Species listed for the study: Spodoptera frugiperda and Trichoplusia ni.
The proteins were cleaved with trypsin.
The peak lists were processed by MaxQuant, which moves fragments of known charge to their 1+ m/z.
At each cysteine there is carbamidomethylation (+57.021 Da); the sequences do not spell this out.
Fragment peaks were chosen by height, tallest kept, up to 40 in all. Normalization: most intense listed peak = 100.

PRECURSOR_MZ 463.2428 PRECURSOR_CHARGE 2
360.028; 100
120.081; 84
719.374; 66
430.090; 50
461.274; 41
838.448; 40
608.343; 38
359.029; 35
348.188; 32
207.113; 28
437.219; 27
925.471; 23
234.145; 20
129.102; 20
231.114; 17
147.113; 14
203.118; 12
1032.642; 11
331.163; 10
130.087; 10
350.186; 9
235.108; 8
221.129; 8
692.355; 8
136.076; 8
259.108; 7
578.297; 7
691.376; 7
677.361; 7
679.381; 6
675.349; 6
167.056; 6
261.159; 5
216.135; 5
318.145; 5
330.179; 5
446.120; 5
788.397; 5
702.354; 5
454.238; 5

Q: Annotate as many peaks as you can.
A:
ion	m/z
y1 +K	147.113
y2 +S	234.145
y3 +N	348.188
y4 +L	461.274
y5 +F	608.343
y6 +T(-h2o)	691.376
y7 +F	838.448
b2 +SF	235.108
b3 +T(-h2o)	318.145
b5 +FL	578.297
y1-H2O	129.102
y1-NH3	130.087
y2-H2O	216.135
y3-H2O	330.179
y3-NH3	331.163
a2	207.113
parent-H2O++	454.238
int. FT(-h2o)-CO	203.118
int. FT(-h2o)	231.114
int. FL	261.159
immonium F	120.081

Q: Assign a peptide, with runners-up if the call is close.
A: SFT(-h2o)FLNSK
Confidence in the match: 90%
Could also be: -

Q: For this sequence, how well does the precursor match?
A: +0.6 ppm, based on a calculated m/z of 463.2425.

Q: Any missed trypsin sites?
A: No site was missed.

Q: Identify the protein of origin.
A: Large ribosomal subunit protein eL24 (LOC113500785, A0A7E5WBC6, Trichoplusia ni), residues 28 to 35.